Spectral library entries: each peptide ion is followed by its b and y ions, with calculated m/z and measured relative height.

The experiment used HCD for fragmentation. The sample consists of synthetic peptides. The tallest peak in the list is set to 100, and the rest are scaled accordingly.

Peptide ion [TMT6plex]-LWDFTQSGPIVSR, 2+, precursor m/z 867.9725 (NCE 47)
175.119 : 69.0 (y1+)
262.151 : 20.0 (y2+)
343.254 : 100.0 (b1+)
361.219 : 11.0 (y3+)
474.303 : 2.0 (y4+)
529.334 : 18.0 (b2+)
571.356 : 10.0 (y5+)
628.378 : 12.0 (y6+)
644.361 : 83.0 (b3+)
715.410 : 9.0 (y7+)
791.429 : 22.0 (b4+)
843.468 : 3.0 (y8+)
892.477 : 10.0 (b5+)
944.516 : 3.0 (y9+)
1020.535 : 4.0 (b6+)
1091.584 : 12.0 (y10+)
1107.567 : 3.0 (b7+)
1164.589 : 5.0 (b8+)
1206.611 : 3.0 (y11+)
1392.691 : 1.0 (y12+)
1560.826 : 1.0 (b12+)

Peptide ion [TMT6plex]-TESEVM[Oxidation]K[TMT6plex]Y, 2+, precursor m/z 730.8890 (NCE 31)
331.218 : 41.0 (b1+)
460.260 : 69.0 (b2+)
539.339 : 42.0 (y2+)
547.292 : 25.0 (b3+)
640.352 : 47.0 (b7++)
676.335 : 100.0 (b4+)
686.374 : 19.0 (y3+)
775.404 : 82.0 (b5+)
785.443 : 16.0 (y4+)
914.485 : 10.0 (y5+)
922.439 : 14.0 (b6+)
1001.518 : 27.0 (y6+)
1130.560 : 22.0 (y7+)

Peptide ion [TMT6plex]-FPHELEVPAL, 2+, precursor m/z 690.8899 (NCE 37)
132.102 : 3.4 (y1+)
203.139 : 13.6 (y2+)
300.192 : 74.6 (y3+)
377.239 : 35.6 (b1+)
399.260 : 5.1 (y4+)
427.242 : 67.8 (b5++)
474.291 : 10.2 (b2+)
491.763 : 100.0 (b6++)
541.298 : 8.5 (b7++)
611.350 : 23.7 (b3+)
740.393 : 25.4 (b4+)
853.477 : 13.6 (b5+)
982.520 : 40.7 (b6+)
1081.588 : 8.5 (b7+)

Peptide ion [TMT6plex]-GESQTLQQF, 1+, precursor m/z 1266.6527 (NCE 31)
166.086 : 1.0 (y1+)
287.192 : 5.0 (b1+)
294.145 : 2.0 (y2+)
416.234 : 25.0 (b2+)
422.203 : 1.0 (y3+)
503.266 : 21.0 (b3+)
631.325 : 58.0 (b4+)
732.373 : 99.0 (b5+)
845.457 : 82.0 (b6+)
973.515 : 100.0 (b7+)
1101.574 : 48.0 (b8+)

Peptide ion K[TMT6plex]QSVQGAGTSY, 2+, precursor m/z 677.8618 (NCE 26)
269.113 : 24.0 (y2+)
427.182 : 8.0 (y4+)
464.774 : 21.0 (b7++)
486.324 : 11.0 (b2+)
493.285 : 24.0 (b8++)
543.809 : 41.0 (b9++)
555.241 : 22.0 (y6+)
573.356 : 8.0 (b3+)
587.325 : 13.0 (b10++)
672.424 : 55.0 (b4+)
683.299 : 22.0 (y7+)
800.483 : 100.0 (b5+)
857.504 : 27.0 (b6+)
928.541 : 79.0 (b7+)
985.563 : 30.0 (b8+)
1086.610 : 16.0 (b9+)

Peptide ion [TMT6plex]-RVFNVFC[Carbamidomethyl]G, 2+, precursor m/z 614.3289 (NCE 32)
236.070 : 92.0 (y2+)
373.729 : 29.0 (b4++)
383.138 : 23.0 (y3+)
386.271 : 9.0 (b1+)
423.263 : 71.0 (b5++)
496.798 : 100.0 (b6++)
576.813 : 83.0 (b7++)
632.408 : 5.0 (b3+)
746.451 : 16.0 (b4+)
845.519 : 41.0 (b5+)
992.588 : 40.0 (b6+)

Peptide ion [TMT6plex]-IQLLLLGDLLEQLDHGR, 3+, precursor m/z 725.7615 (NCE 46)
175.119 : 20.0 (y1+)
185.103 : 1.0 (y3++)
232.140 : 12.0 (y2+)
343.254 : 27.0 (b1+)
369.199 : 95.0 (y3+)
471.313 : 88.0 (b2+)
484.226 : 7.0 (y4+)
584.397 : 100.0 (b3+)
597.310 : 7.0 (y5+)
598.307 : 1.0 (y10++)
697.481 : 82.0 (b4+)
725.369 : 10.0 (y6+)
810.565 : 37.0 (b5+)
854.411 : 12.0 (y7+)
923.649 : 4.0 (b6+)
967.496 : 7.0 (y8+)
980.671 : 2.0 (b7+)
1080.580 : 3.0 (y9+)
1095.698 : 10.0 (b8+)
1252.628 : 2.0 (y11+)

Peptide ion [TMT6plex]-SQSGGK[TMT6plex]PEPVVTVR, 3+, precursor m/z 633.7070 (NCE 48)
175.119 : 100.0 (y1+)
274.187 : 16.0 (y2+)
287.190 : 3.0 (y5++)
317.202 : 43.0 (b1+)
375.235 : 16.0 (y3+)
445.261 : 24.0 (b2+)
474.303 : 10.0 (y4+)
502.300 : 71.0 (b6++)
532.293 : 14.0 (b3+)
550.827 : 2.0 (b7++)
573.372 : 5.0 (y5+)
589.314 : 11.0 (b4+)
615.348 : 64.0 (b8++)
646.336 : 16.0 (b5+)
663.875 : 15.0 (b9++)
670.425 : 71.0 (y6+)
684.414 : 3.0 (y11++)
713.409 : 15.0 (b10++)
727.930 : 2.0 (y12++)
799.467 : 4.0 (y7+)
896.520 : 32.0 (y8+)
1003.594 : 2.0 (b6+)